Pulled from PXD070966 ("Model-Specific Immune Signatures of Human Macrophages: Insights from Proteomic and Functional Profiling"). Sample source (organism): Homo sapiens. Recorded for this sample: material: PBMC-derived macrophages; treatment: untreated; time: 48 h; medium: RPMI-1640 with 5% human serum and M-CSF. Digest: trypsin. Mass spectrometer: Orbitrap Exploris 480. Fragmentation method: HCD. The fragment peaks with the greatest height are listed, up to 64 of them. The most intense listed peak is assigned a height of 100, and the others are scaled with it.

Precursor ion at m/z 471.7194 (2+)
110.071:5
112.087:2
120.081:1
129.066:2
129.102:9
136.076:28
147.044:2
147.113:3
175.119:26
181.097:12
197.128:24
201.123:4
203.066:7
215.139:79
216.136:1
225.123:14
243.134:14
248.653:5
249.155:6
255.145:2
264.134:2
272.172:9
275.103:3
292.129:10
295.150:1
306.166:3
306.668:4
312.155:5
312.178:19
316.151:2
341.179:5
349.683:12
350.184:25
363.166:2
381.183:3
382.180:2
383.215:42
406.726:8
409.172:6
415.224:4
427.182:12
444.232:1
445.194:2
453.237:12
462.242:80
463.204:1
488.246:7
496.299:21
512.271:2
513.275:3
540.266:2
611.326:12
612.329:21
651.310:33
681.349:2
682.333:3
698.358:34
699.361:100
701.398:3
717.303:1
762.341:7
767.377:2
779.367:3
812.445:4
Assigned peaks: immonium R-17 = 112.087 | immonium Y = 136.076 | y1 = 175.119 | y2-17 = 255.145 | a2 = 264.134 | y2 = 272.172 | b2-17 = 275.103 | b2 = 292.129 | y6-18^2 = 381.183 | prec-17^2 = 463.204 | y4 = 488.246 | y5 = 651.310 | y6-17 = 762.341 | y6 = 779.367
Plausible peptides:
  YQYSEPR, 0.99
Modifications: none; Error: -0.1 ppm; Explained intensity: 18%; Cleavages seen: 5 of 6; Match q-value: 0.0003; Protein match: AMP deaminase 3 (AMPD3, Q01432); Neutral mass: 941.424 Da; Residues the ladder does not order: S4-E5
Probably co-isolated: ELSDIAHR/2 at m/z 470.75, with b2 = 243.134 | y2 = 312.178 | y3 = 383.215 | b4 = 445.194 | y4 = 496.299 | y5 = 611.326 | y6 = 698.358